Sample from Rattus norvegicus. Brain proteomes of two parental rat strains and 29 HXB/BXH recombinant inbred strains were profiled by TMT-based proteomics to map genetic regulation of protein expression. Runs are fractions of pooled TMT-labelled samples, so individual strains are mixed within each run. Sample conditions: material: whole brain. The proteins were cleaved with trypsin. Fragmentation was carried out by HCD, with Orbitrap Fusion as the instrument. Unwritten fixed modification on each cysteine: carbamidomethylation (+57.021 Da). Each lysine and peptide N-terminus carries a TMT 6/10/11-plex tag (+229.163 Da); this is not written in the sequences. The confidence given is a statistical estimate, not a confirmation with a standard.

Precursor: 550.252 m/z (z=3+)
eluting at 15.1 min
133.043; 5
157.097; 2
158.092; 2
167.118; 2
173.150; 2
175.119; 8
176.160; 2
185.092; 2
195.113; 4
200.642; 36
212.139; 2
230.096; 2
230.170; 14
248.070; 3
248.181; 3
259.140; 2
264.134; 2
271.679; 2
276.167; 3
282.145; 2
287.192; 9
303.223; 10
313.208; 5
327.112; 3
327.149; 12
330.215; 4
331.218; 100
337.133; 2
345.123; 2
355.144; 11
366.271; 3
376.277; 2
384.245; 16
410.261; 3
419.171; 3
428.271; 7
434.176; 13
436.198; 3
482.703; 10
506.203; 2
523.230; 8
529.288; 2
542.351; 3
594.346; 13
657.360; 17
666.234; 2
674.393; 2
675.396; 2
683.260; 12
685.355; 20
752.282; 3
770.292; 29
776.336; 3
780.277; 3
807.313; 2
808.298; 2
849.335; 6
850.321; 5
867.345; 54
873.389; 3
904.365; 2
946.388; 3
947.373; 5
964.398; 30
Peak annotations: 133.043 = immonium C(cam) | 157.097 = internal PS-CO | 158.092 = y1-NH3 | 167.118 = internal PP-CO | 175.119 = y1 | 185.092 = internal PS | 195.113 = internal PP | 230.170 = whole tag | 248.070 = internal SC | 259.140 = y2-NH3 | 264.134 = internal PPS-H2O | 276.167 = y2 | 282.145 = internal PPS | 303.223 = a1 | 327.112 = internal PSC-H2O | 331.218 = b1 | 345.123 = internal PSC | 355.144 = internal PPC | 410.261 = b2-H2O | 419.171 = y3-NH3 | 428.271 = b2 | 434.176 = y7++ | 436.198 = y3 | 482.703 = y8++ | 506.203 = y4-NH3 | 523.230 = y4 | 657.360 = a4 | 666.234 = y5-NH3 | 683.260 = y5 | 685.355 = b4 | 752.282 = y6-H2O | 770.292 = y6 | 849.335 = y7-H2O | 850.321 = y7-NH3 | 867.345 = y7 | 946.388 = y8-H2O | 947.373 = y8-NH3 | 964.398 = y8
Leading candidate: TPPCPPSCSCTR 0.99
Explained intensity: 75% | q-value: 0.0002 | Neutral mass: 1647.734 Da | Residues the ladder does not order: P3-C4